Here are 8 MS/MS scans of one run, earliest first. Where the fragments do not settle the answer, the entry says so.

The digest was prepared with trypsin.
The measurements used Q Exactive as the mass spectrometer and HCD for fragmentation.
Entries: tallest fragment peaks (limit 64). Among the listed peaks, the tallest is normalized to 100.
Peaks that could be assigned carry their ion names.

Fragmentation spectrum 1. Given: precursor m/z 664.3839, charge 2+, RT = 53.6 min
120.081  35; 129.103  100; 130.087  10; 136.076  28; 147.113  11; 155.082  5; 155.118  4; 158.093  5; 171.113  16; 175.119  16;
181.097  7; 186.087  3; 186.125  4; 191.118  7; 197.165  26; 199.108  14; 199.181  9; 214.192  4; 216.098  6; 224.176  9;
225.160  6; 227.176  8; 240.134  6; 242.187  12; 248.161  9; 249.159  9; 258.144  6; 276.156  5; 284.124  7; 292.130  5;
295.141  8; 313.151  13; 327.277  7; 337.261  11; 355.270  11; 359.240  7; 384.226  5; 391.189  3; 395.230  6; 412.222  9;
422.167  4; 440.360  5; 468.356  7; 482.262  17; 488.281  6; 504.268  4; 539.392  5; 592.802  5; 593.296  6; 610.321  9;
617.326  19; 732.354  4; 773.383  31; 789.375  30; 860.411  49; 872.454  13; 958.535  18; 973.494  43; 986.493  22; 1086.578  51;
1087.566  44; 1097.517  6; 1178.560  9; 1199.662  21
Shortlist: no reliable match

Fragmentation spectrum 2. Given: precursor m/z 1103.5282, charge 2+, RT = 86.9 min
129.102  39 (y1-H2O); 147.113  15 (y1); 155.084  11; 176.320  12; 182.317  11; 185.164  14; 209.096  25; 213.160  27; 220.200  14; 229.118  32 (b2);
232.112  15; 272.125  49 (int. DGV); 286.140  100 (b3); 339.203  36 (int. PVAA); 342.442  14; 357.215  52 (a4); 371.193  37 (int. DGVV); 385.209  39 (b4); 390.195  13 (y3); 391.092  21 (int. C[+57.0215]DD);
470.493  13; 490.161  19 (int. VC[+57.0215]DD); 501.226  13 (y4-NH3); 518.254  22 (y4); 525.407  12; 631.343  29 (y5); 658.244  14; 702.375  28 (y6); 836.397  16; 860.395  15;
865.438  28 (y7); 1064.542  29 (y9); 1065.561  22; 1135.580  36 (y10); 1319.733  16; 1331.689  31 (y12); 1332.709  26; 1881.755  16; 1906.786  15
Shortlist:
  IDGVVC[+57.0215]DDPVAAQYALQNEK picked at isotope +1 (prob. 99%)
Mods: carbamidomethylation on C6 | Chemical formula: C94H149N25O34S | Monoisotopic mass: 2204.0419 Da | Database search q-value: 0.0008 | Stretches of unproven order: I1-D2, V5-D8, P9-V10, A12-Q13, N18-E19

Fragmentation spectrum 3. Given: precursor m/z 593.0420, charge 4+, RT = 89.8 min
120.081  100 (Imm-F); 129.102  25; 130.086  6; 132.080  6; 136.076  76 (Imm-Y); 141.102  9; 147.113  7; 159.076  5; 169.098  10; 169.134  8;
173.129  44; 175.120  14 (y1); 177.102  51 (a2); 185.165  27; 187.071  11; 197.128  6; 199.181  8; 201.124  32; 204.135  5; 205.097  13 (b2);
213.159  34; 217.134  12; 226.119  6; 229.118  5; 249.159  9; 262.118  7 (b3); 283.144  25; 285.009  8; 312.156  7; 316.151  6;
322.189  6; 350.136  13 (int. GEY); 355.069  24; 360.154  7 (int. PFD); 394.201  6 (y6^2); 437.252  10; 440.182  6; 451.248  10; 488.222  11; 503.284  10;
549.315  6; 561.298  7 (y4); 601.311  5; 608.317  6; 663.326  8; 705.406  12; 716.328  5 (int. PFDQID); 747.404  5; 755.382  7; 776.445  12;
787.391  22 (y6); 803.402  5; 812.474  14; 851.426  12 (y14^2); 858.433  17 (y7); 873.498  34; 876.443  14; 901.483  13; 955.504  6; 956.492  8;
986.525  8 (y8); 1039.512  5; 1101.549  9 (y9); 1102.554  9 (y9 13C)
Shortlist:
  GFGEYIPFDQIDKAPEEKER picked at isotope +1 (prob. 90%)
Mods: none | Chemical formula: C107H158N26O35 | Monoisotopic mass: 2367.1383 Da | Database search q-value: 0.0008 | Stretches of unproven order: G1-F2, E4-I6, P7-I11, P15-E16, E17-E19

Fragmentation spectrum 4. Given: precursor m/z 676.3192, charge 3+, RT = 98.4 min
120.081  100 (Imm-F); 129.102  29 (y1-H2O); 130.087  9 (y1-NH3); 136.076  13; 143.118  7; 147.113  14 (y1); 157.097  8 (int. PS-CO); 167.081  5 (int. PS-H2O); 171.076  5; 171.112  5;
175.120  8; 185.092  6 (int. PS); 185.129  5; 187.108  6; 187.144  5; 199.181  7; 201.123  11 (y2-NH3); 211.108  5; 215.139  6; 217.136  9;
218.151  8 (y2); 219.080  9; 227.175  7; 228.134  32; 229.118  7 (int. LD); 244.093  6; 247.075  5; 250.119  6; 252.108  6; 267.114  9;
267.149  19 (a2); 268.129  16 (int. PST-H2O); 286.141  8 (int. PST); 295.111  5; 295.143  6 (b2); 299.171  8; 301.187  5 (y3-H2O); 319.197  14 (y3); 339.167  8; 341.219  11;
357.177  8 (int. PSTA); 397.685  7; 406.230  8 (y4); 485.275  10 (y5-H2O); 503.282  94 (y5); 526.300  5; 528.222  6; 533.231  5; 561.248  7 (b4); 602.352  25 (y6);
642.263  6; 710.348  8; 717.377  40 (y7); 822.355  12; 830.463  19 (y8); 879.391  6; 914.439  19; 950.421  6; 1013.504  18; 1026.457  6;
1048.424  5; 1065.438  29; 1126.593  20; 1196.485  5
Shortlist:
  FFEHQFPDM[+15.9949]LDVPSTAK picked at isotope +2 (prob. 95%)
Mods: oxidation on M9 | Chemical formula: C93H133N21O28S | Monoisotopic mass: 2023.9350 Da | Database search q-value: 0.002 | Stretches of unproven order: E3-H4, Q5-M9

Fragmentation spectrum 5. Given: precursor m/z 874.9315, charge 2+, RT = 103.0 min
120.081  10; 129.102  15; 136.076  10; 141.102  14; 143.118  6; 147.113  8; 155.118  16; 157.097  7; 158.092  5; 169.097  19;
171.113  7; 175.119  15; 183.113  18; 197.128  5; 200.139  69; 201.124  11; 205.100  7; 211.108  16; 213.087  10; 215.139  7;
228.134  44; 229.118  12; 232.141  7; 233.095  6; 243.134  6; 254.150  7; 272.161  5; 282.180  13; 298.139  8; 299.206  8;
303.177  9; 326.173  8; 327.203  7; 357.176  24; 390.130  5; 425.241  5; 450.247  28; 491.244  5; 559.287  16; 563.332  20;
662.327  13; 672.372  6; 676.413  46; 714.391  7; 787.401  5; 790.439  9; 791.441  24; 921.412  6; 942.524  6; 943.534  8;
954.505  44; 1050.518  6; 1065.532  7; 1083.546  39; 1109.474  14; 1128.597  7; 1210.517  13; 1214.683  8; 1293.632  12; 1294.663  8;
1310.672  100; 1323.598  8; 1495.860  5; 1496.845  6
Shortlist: unknown

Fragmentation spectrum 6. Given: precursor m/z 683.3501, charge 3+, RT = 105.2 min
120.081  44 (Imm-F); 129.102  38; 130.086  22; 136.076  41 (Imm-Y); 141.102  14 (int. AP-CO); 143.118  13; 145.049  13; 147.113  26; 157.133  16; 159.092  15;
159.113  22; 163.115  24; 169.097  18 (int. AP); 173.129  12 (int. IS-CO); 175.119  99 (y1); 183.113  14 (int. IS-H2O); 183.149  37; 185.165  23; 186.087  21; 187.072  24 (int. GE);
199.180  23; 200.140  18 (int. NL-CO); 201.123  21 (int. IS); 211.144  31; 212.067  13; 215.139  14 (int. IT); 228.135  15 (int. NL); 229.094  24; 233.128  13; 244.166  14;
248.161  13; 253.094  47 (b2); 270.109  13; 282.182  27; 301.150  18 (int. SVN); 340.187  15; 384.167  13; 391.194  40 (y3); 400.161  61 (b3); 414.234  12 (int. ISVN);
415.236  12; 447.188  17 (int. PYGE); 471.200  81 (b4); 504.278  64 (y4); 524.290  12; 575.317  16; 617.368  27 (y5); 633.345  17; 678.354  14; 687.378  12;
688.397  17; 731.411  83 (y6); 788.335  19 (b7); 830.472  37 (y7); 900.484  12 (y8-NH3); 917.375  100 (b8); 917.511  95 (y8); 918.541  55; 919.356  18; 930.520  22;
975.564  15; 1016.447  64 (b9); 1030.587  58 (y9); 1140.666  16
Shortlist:
  DHFAPYGEVISVNLITDR picked at isotope +2 (prob. 99%)
Mods: none | Chemical formula: C92H140N24O29 | Monoisotopic mass: 2045.0218 Da | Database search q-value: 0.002 | Stretches of unproven order: D1-H2, P5-G7, T16-D17

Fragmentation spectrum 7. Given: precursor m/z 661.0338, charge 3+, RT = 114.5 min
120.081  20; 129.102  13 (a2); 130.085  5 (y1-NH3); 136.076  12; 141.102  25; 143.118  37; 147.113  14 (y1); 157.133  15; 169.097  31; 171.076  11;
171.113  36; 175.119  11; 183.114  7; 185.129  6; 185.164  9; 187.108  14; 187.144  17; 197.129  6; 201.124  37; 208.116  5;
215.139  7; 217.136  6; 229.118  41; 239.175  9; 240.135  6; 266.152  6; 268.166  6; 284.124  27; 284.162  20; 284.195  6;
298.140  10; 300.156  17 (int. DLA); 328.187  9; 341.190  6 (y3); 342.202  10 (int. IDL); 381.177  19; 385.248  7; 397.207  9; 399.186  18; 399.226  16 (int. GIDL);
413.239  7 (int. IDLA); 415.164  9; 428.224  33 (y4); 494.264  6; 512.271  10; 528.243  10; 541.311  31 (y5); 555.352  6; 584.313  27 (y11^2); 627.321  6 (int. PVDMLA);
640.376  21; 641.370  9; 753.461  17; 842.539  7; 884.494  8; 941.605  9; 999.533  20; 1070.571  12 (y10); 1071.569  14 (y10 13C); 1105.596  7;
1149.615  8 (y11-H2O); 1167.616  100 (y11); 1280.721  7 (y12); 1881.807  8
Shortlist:
  VGIDLAELPVDMLALSGHK picked at isotope +3 (prob. 90%)
Mods: none | Chemical formula: C88H148N22O27S | Monoisotopic mass: 1977.0605 Da | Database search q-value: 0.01 | Stretches of unproven order: V1-E7, V10-A14, G17-H18

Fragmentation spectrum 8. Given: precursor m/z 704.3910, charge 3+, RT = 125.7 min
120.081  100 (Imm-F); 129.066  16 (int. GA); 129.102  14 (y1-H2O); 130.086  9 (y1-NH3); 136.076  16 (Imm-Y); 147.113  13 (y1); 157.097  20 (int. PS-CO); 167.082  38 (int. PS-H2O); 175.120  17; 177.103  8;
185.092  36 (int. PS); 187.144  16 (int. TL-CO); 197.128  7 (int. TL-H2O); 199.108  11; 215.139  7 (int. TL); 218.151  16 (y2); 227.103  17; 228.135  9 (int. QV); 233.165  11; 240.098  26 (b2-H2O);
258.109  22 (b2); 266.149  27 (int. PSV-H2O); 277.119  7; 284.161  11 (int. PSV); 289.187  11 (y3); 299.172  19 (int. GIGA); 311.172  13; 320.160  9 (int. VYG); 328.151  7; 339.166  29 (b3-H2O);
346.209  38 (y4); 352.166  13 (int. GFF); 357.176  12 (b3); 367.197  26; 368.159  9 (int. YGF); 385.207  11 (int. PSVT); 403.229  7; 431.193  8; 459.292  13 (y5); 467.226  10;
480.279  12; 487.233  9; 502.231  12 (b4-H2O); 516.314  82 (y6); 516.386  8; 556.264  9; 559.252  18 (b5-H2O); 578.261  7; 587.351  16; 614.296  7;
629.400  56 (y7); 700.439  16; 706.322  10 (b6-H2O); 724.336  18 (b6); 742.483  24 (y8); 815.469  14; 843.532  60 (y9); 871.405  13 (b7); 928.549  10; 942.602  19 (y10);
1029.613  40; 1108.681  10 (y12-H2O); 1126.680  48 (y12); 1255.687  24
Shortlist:
  EQVYGFFIPSVTLIGIGAAK picked at isotope +1 (prob. 99%)
Mods: none | Chemical formula: C101H156N22O27 | Monoisotopic mass: 2109.1510 Da | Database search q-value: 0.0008 | Stretches of unproven order: E1-Q2, Y4-F6, P9-S10